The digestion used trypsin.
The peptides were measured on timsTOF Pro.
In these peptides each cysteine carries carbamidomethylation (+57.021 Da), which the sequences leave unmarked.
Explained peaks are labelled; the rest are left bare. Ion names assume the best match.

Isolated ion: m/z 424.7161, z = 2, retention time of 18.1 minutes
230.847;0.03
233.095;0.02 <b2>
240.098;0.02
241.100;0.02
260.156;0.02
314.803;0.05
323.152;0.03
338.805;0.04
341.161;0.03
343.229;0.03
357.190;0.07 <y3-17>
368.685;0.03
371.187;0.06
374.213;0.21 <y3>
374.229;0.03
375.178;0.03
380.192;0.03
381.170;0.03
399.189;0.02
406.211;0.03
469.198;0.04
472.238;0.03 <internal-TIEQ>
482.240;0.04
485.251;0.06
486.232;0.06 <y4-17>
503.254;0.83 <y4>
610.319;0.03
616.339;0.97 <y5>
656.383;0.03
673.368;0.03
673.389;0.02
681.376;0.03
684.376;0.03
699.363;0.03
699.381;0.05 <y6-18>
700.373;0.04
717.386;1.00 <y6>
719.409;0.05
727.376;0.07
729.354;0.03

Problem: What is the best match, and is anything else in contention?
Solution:
1. MTIEQAR | near certain, 98%

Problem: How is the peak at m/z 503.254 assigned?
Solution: mz=503.254; ion=y4; description=the last 4 residues (EQAR), charge 1+

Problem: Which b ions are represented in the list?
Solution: b2.